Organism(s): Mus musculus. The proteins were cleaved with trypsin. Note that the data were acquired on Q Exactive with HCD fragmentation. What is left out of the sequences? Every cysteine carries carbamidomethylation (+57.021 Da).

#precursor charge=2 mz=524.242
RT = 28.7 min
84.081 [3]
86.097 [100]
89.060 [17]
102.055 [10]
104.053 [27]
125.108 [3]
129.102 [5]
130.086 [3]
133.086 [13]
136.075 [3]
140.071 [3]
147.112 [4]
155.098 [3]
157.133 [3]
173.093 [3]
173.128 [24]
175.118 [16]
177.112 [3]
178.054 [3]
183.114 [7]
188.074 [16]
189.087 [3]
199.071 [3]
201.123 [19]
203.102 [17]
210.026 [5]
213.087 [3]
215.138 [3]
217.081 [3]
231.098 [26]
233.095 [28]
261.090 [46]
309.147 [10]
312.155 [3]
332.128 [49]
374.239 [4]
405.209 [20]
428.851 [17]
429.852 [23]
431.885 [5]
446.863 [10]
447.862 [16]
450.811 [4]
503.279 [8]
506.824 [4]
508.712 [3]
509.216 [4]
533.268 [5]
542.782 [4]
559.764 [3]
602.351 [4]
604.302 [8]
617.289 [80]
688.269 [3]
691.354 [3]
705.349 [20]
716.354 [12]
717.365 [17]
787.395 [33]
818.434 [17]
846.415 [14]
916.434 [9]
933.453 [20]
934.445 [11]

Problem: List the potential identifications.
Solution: MEAVPDTER - very strong, 99%

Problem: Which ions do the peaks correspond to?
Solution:
y1	175.118
y3	405.209
y5	617.289
y5++	309.147
y6	716.354
y7	787.395
y8	916.434
b2	261.090
b3	332.128
a2	233.095
VPD internal	312.155
immonium E	102.055
immonium M	104.053
Likely also present: LSEDVEQVK (2+), giving y1 147.112, b2 201.123, y3 374.239, y4 503.279, y5 602.351, y7 846.415, y8 933.453